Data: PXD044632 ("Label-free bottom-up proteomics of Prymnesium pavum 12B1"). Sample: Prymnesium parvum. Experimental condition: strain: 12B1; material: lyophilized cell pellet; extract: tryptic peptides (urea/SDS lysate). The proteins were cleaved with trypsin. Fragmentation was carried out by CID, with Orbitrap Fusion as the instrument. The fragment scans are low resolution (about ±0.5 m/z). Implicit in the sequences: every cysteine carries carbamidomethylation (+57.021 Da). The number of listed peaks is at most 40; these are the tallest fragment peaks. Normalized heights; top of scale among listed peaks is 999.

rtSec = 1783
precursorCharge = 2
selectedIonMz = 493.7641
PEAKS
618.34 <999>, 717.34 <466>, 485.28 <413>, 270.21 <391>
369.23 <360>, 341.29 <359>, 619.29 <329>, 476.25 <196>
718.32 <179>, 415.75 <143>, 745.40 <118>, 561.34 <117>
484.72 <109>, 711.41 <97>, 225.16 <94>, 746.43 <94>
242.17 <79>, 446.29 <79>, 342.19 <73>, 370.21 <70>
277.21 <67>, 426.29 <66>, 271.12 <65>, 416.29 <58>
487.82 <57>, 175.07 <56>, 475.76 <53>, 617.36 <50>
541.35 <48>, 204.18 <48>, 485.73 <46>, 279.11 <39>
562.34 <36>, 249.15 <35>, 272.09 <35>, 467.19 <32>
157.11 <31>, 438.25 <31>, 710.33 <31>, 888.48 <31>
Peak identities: y(2) at 204.18; y(5) at 446.29; y(6) at 561.34; y(7) at 618.34; y(8) at 717.34; y(9)(2+) at 415.75; b(2) at 157.11; b(3) at 270.21; b(4) at 369.23; b(5) at 426.29; b(6) at 541.35; a(3) at 242.17; a(4) at 341.29; precursor-H2O(2+) at 484.72; b(4) 13C at 370.21; y(6) 13C at 562.34; y(7) 13C at 619.29; y(8) 13C at 718.32
ID: VGLVGDNGAGK, probability 99%
Formula: C41H71N13O15
Error: -5.7 ppm
Precursor neutral mass: 985.514 Da
Order not fixed by the main ion series: V1-G2, N7-A9, G10-K11